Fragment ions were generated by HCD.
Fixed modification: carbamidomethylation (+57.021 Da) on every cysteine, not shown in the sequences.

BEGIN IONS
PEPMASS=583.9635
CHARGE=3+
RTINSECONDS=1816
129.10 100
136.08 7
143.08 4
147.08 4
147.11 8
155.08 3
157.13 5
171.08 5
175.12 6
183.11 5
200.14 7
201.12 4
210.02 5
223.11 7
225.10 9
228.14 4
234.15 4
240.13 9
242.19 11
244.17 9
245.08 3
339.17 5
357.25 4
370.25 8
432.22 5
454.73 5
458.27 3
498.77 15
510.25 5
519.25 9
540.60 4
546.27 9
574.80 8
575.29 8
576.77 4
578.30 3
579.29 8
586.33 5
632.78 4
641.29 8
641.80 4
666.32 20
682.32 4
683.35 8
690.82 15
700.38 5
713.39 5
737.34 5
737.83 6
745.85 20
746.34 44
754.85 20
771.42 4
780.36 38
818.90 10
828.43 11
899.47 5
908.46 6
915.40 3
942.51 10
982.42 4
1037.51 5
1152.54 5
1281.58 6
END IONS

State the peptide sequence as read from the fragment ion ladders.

With m/z 583.9635 and charge 3+, the precursor has a neutral mass of 1748.869 Da.

For the y series, read from the C-terminus and start from water plus a proton (19.018):
y1 147.08: +128.06 = Q
y3 432.22: +285.14 = a gap (could be E + R, or V + W, in either order)
y4 579.29: +147.07 = F
y5 666.32: +87.03 = S
y6 780.36: +114.04 = N
y7 908.46: +128.10 = K
y8 1037.51: +129.05 = E
y9 1152.54: +115.03 = D
y10 1281.58: +129.04 = E
The whole peptide (MH+) lies 468.30 above the last y ion, matching a gap, not read here

The b-ion series, read from the N-terminus, with a start of 1.007 (one proton):
b2 242.19: +241.18 = a gap (could be K + L/I, in either order)
b3 370.25: +128.06 = Q
b(n) 713.39: +343.14 = a gap, not read here

Joining the ladders at b 370.25 and y 1281.58: 99.05 = V

The steps fix (241.18 Da)QVEDEKNSF(285.14 Da)Q, where a mass stands for residues that they leave open.

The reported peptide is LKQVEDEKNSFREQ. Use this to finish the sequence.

- LK: calculated 241.179, observed 241.18
- RE: calculated 285.144, observed 285.14
The peptide's calculated mass is 1748.869 Da.

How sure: 99%
Interpreted peaks: y1 (147.08), int. QV-CO (200.14), int. QV (228.14), b2 (242.19), int. ED (245.08), b3 (370.25), y3 (432.22), y7 2+ (454.73), y8-H2O 2+ (510.25), y8 2+ (519.25), y13 3+ (546.27), y9 2+ (576.77), y4 (579.29), y10 2+ (641.29), y5 (666.32), y11 2+ (690.82), b6 (713.39), y12-H2O 2+ (745.85), y12-NH3 2+ (746.34), y12 2+ (754.85), y6 (780.36), y13 2+ (818.90), y7 (908.46), y8 (1037.51), y9 (1152.54), y10 (1281.58)